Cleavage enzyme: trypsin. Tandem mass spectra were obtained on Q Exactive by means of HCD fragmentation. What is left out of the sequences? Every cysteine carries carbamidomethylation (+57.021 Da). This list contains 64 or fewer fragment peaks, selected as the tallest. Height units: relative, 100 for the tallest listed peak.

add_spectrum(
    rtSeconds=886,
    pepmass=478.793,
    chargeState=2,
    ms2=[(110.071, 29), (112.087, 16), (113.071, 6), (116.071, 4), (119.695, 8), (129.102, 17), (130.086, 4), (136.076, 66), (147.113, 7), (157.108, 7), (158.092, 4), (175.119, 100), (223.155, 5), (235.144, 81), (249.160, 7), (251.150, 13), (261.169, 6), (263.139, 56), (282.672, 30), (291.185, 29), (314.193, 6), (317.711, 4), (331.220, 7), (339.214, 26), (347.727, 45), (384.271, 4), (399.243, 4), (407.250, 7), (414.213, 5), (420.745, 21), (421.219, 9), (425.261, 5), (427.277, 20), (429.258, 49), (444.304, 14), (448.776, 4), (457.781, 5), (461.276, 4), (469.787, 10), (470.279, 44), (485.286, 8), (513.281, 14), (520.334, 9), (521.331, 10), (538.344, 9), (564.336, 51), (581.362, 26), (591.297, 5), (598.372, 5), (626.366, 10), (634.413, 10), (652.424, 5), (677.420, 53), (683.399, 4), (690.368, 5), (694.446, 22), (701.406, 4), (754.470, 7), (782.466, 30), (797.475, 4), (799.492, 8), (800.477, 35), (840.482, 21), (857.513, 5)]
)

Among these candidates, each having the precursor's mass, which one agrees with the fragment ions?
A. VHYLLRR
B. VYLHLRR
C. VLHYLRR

Answer: B (VYLHLRR). Matched fragment ions of the b and y series: 8 for A, 13 for B and 8 for C.

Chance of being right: 99%
Peak assignments: H immonium 110.071, R-NH3 immonium 112.087, Y immonium 136.076, y1-H2O 157.108, y1-NH3 158.092, y1 175.119, int LH-CO 223.155, a2 235.144, int LH 251.150, b2 263.139, y4-NH3^2 282.672, y4^2 291.185, y2-NH3 314.193, y2 331.220, y5-NH3^2 339.214, y5^2 347.727, int HLR 407.250, int YLH 414.213, y6-NH3^2 420.745, y3-NH3 427.277, y6^2 429.258, y3 444.304, parent-H2O^2 469.787, parent-NH3^2 470.279, a4 485.286, b4 513.281, int LHLR 520.334, y4-NH3 564.336, y4 581.362, a5 598.372, b5 626.366, y5-NH3 677.420, y5 694.446, a6 754.470, b6 782.466, y6-NH3 840.482, y6 857.513